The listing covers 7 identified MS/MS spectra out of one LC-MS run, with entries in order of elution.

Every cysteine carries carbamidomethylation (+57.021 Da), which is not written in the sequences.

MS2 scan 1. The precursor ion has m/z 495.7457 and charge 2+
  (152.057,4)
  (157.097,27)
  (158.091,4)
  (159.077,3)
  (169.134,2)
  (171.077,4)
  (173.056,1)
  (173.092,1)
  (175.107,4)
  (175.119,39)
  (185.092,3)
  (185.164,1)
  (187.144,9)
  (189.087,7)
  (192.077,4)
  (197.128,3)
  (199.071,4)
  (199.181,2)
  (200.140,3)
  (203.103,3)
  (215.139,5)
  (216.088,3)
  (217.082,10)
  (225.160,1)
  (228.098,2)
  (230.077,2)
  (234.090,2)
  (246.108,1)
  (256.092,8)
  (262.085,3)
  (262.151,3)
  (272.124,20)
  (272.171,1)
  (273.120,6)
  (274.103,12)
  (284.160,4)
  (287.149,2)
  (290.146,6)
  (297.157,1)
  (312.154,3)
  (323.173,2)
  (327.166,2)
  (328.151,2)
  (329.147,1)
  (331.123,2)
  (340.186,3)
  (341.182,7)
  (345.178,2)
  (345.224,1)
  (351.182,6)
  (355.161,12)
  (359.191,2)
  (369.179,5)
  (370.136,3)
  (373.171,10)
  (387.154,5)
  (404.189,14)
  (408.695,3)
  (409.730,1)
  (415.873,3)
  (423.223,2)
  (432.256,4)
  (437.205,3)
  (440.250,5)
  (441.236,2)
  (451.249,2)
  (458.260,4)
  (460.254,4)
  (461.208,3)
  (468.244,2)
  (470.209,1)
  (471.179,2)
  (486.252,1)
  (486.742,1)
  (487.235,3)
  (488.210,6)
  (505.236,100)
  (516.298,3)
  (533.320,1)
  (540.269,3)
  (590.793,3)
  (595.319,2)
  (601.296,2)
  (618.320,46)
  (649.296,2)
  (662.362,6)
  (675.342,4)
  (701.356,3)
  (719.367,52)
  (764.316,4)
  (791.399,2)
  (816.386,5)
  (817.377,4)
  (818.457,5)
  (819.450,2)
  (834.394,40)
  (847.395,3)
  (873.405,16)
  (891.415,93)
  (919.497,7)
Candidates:
1) VGDTITNDR, probability 99%
PTMs: none
Error: -0.9 ppm
Bonds covered: 8 of 8
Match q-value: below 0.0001
Residues whose order the peaks leave open: none
Fragment annotation:
175.119	y1
290.146	y2
404.189	y3
505.236	y4
618.320	y5
719.367	y6
834.394	y7
891.415	y8
157.097	b2
272.124	b3
373.171	b4
486.252	b5
158.091	y1-NH3
273.120	y2-NH3
488.210	y4-NH3
601.296	y5-NH3
351.182	y6-H2O^2+
408.695	y7-H2O^2+
873.405	y8-H2O
437.205	y8-H2O^2+
355.161	b4-H2O
468.244	b5-H2O
345.178	a4
458.260	a5
486.742	precursor-H2O^2+
487.235	precursor-NH3^2+
173.056	internal-GD
187.144	internal-TI-CO
189.087	internal-DT-CO
197.128	internal-TI-H2O
199.071	internal-DT-H2O
215.139	internal-TI
217.082	internal-DT
230.077	internal-ND
256.092	internal-GDT-H2O
274.103	internal-GDT
331.123	internal-TND

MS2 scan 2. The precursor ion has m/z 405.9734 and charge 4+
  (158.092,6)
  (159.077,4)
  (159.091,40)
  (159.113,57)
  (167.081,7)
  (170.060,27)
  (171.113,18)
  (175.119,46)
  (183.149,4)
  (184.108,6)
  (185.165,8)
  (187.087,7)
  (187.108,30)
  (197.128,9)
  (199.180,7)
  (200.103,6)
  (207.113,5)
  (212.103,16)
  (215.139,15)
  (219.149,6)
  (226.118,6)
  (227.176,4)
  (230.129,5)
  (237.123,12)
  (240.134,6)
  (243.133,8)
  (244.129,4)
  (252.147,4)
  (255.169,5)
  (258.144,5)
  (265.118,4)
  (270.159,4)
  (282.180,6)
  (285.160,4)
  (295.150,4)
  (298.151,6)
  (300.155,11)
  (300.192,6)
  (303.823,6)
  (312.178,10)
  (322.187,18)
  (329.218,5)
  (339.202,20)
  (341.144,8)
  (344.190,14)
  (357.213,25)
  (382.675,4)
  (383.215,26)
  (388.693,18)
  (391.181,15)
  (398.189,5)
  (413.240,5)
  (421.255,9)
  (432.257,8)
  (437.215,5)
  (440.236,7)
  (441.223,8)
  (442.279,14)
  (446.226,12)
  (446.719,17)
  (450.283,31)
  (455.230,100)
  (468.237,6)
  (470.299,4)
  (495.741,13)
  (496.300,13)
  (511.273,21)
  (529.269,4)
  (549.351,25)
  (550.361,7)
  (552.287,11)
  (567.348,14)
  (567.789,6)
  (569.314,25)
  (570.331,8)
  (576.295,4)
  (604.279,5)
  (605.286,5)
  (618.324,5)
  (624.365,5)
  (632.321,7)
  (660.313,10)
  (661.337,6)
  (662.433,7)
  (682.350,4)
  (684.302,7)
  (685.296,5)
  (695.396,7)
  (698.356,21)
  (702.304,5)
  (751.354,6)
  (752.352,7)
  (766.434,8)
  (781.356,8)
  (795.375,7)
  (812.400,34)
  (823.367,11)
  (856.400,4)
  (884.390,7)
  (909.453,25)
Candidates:
1) SVIGIELPNEHREK, probability 99%
PTMs: none
Error: +0.8 ppm
Bonds covered: 9 of 13
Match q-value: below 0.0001
Residues whose order the peaks leave open: S1-V2, E6-L7, R12-K14
Fragment annotation:
432.257	y3
569.314	y4
285.160	y4^2+
698.356	y5
812.400	y6
909.453	y7
455.230	y7^2+
303.823	y7^3+
576.295	y9^2+
187.108	b2
300.192	b3
357.213	b4
470.299	b5
258.144	y2-H2O
552.287	y4-NH3
795.375	y6-NH3
398.189	y6-NH3^2+
446.226	y7-H2O^2+
446.719	y7-NH3^2+
282.180	b3-H2O
339.202	b4-H2O
159.113	a2
329.218	a4
300.155	internal-GIE
341.144	internal-PNE
413.240	internal-IGIE

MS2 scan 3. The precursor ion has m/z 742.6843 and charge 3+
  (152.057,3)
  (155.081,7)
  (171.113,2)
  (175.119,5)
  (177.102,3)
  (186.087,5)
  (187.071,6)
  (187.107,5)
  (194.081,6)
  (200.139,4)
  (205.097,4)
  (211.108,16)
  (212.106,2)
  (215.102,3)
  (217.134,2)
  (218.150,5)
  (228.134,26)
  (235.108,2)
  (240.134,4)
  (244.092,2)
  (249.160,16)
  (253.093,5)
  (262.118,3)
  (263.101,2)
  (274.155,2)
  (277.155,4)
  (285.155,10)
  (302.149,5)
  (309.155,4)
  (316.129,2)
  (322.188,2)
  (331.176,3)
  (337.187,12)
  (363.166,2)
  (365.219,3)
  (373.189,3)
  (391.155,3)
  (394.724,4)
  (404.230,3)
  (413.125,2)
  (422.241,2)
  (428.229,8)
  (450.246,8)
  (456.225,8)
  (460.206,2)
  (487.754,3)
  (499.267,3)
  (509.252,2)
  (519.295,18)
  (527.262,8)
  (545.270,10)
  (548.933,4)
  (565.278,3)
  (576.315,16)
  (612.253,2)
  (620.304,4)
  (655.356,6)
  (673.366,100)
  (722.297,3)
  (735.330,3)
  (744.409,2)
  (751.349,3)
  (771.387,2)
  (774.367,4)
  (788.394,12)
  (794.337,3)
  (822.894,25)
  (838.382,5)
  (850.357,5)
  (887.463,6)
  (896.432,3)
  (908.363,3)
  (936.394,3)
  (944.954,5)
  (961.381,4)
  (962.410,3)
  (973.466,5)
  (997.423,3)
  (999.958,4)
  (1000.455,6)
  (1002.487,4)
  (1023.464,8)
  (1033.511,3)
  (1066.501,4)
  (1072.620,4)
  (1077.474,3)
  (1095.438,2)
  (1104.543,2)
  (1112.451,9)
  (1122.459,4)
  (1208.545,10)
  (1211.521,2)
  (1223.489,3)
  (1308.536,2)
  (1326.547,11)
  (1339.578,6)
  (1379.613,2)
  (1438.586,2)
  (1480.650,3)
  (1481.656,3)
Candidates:
1) VQGFGEKTDDFDVDPGPGFAK, probability 99%
PTMs: none
Error: +1.5 ppm
Bonds covered: 14 of 20
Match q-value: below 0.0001
Residues whose order the peaks leave open: V1-Q2, F4-K7, A20-K21
Fragment annotation:
218.150	y2
365.219	y3
422.241	y4
519.295	y5
576.315	y6
673.366	y7
337.187	y7^2+
788.394	y8
887.463	y9
1002.487	y10
1379.613	y13
1480.650	y14
999.958	y19^2+
228.134	b2
285.155	b3
1077.474	b10
1339.578	b12
404.230	y4-H2O
211.108	b2-NH3
200.139	a2
155.081	internal-PG
177.102	internal-GF-CO
186.087	internal-QG
187.071	internal-GE
187.107	internal-DV-CO
205.097	internal-GF
215.102	internal-DV
235.108	internal-DF-CO
262.118	internal-GFG
263.101	internal-DF
302.149	internal-PGF
309.155	internal-PGPG
373.189	internal-PGFA
456.225	internal-PGPGF
460.206	internal-KTDD
527.262	internal-PGPGFA
1000.455	y19^2+ isotope
1481.656	y14 isotope

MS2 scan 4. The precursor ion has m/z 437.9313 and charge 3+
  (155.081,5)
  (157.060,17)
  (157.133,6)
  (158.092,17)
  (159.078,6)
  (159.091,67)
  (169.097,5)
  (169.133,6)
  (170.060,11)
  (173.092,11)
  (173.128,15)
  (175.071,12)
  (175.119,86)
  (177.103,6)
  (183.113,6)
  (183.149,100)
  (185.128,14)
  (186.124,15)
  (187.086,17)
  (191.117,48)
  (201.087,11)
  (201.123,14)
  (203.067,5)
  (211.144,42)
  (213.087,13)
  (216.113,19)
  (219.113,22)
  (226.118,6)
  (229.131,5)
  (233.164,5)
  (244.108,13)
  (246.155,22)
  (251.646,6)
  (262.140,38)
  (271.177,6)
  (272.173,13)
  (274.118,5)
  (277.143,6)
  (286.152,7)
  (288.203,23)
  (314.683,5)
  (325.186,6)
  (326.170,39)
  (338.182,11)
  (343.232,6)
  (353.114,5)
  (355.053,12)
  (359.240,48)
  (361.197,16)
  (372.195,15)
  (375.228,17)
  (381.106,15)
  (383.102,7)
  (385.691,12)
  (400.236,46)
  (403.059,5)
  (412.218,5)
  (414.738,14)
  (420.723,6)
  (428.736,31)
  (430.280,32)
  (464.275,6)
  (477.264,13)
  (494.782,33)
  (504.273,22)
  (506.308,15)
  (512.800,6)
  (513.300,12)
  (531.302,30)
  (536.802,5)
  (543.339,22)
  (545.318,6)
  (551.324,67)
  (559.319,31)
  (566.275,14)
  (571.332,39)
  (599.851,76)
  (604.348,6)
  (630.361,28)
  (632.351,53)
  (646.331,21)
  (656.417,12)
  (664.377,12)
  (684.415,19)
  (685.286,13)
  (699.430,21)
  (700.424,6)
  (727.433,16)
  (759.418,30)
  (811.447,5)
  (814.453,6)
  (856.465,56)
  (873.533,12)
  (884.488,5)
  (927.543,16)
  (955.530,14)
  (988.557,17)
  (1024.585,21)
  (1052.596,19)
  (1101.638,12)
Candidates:
1) LPLDIRGFGPVK, probability 99%
PTMs: none
Error: +0.8 ppm
Bonds covered: 6 of 11
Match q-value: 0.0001
Residues whose order the peaks leave open: I5-R6, G7-G9, P10-K12
Fragment annotation:
343.232	y3
604.348	y6
873.533	y8
988.557	y9
494.782	y9^2+
1101.638	y10
551.324	y10^2+
599.851	y11^2+
400.236	y11^3+
211.144	b2
183.149	a2
Likely co-fragmented peptide: GFRPLIAEALAR, charge 3, m/z 438.59; its peaks: y1 175.119, y2 246.155, y3 359.240, b3 361.197, y4 430.280, y5 559.319, b5 571.332, y6 630.361, b6 684.415, b9 955.530

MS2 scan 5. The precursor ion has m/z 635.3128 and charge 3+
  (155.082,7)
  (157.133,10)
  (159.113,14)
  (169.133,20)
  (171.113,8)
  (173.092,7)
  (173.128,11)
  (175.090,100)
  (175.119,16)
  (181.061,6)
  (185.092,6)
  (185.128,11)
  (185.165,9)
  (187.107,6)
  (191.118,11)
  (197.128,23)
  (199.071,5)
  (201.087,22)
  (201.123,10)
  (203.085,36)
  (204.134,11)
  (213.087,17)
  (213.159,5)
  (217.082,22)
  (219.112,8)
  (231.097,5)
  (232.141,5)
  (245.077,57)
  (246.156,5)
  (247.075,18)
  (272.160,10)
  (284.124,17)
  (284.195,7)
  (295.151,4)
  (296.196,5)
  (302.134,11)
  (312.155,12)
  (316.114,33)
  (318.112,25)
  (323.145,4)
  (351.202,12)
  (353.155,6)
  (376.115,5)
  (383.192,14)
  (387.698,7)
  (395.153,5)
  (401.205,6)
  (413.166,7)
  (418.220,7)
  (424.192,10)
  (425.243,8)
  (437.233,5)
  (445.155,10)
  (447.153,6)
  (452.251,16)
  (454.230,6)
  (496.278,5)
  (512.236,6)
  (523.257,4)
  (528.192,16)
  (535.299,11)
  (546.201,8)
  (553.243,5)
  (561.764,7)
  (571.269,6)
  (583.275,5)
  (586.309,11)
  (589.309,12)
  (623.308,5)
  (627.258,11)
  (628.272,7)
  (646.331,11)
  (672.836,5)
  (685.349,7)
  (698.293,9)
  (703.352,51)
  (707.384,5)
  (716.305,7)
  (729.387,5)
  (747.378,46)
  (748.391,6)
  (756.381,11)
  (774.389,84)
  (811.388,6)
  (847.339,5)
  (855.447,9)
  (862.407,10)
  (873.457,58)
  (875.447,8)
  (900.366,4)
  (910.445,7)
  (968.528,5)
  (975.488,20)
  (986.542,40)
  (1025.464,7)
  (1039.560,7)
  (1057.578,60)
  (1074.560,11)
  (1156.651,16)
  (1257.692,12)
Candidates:
1) DETTIVDGAGEKAEIEAR, probability 90%
PTMs: none
Error: -0.3 ppm
Bonds covered: 6 of 17
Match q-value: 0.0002
Residues whose order the peaks leave open: D1-E2, D7-E16
Fragment annotation:
175.119	y1
246.156	y2
623.308	y12^2+
672.836	y13^2+
729.387	y14^2+
245.077	b2
217.082	a2

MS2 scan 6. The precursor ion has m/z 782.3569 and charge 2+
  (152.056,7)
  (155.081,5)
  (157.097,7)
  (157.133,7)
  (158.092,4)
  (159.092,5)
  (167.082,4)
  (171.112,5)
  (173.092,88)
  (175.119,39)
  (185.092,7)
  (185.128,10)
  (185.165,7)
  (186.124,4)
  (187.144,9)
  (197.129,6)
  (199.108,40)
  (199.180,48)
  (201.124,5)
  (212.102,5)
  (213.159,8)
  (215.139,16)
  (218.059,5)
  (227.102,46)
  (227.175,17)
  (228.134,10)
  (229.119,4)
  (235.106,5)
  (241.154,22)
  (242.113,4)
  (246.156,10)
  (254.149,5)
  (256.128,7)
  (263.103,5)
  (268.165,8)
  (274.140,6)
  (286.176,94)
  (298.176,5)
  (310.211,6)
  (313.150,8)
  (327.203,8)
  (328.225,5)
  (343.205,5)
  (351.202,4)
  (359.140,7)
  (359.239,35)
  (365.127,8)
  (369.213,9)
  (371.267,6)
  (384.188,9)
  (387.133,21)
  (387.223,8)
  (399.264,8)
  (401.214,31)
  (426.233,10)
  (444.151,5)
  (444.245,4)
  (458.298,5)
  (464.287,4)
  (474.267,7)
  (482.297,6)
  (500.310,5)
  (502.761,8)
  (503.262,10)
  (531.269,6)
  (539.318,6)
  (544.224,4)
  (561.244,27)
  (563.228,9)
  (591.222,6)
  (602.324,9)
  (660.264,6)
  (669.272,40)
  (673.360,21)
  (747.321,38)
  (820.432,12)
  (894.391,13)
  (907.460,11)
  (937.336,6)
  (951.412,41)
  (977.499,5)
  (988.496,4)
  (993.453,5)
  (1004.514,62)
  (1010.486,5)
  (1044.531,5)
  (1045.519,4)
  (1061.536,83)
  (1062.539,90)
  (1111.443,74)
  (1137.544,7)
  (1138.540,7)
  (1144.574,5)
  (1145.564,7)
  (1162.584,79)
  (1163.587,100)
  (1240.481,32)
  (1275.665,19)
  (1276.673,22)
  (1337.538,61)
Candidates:
1) ILPECGFWCPER, probability 99%
PTMs: only the fixed ones
Error: -1.1 ppm
Bonds covered: 9 of 11
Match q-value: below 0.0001
Residues whose order the peaks leave open: P10-E11
Fragment annotation:
175.119	y1
401.214	y3
561.244	y4
747.321	y5
894.391	y6
951.412	y7
1111.443	y8
1240.481	y9
1337.538	y10
669.272	y10^2+
227.175	b2
158.092	y1-NH3
384.188	y3-NH3
660.264	y10-H2O^2+
199.180	a2
365.127	internal-CGF
387.133	internal-PEC
444.151	internal-PECG
591.222	internal-PECGF
159.092	imm. W
Likely co-fragmented peptide: TALLTGPSFAQDIAR, charge 2, m/z 780.92; its peaks: b2 173.092, y2 246.156, b3 286.176, y3 359.239, y4 474.267, b5 500.310, y5 602.324, y6 673.360, y7 820.432, y8 907.460, y9 1004.514, y10 1061.536, y11 1162.584, y12 1275.665

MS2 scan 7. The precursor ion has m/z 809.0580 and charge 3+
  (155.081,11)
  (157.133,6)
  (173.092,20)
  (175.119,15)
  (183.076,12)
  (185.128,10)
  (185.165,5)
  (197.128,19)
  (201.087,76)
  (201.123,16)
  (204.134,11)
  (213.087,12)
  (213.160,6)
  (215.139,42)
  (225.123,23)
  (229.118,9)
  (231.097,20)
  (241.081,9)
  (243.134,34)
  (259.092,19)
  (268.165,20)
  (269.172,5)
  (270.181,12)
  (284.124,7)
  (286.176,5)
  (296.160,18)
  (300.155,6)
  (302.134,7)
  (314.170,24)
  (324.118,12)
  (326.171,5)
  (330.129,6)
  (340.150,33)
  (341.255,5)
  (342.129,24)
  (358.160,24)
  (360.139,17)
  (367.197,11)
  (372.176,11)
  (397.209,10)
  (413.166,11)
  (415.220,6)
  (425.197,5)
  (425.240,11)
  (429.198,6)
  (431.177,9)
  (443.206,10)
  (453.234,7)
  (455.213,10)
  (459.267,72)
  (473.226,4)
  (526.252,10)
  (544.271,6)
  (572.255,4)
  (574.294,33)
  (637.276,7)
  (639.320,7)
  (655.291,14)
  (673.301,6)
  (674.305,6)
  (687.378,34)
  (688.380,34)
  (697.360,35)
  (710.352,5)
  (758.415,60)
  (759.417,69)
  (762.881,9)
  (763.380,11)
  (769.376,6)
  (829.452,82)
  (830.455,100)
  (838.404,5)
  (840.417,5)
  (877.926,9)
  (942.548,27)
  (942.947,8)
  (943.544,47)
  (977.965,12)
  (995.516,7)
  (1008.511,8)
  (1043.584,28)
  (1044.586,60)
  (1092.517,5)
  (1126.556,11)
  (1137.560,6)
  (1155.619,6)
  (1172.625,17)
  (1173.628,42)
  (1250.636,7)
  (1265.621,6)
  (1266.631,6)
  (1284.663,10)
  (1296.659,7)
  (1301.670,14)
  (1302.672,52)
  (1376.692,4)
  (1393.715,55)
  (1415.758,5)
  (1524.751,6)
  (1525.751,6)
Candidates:
1) ELDIAETEMPGLMTLREEYGK, probability 99%
PTMs: none
Error: -1.3 ppm
Bonds covered: 11 of 20
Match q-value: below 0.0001
Residues whose order the peaks leave open: E1-L2, A5-E6, T7-E8, G11-L12, T14-E18, G20-K21
Fragment annotation:
204.134	y2
367.197	y3
995.516	y8
1126.556	y9
1296.659	y11
1393.715	y12
697.360	y12^2+
1524.751	y13
762.881	y13^2+
877.926	y15^2+
977.965	y17^2+
243.134	b2
358.160	b3
763.380	y6-H2O
1376.692	y12-NH3
225.123	b2-H2O
340.150	b3-H2O
453.234	b4-H2O
215.139	a2
1525.751	y13 isotope
Likely co-fragmented peptide: EAIEETLAALDGGGLR, charge 2, m/z 807.92; its peaks: y1 175.119, b2 201.087, b3 314.170, y5 459.267, b5 572.255, y6 574.294, b6 673.301, y7 687.378, y8 758.415, y9 829.452, y11 1043.584, y12 1172.625, y13 1301.670

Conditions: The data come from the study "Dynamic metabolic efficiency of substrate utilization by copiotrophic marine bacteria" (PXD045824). Species in the dataset: Alteromonas macleodii and Ruegeria pomeroyi DSS-3. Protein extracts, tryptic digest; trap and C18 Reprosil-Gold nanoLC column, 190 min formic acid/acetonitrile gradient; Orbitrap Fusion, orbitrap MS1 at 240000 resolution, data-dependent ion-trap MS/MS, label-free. Sample details: strain: DSS-3; material: cells; medium: glucose + acetate. Digestion was done with trypsin. Spectra from Orbitrap Fusion.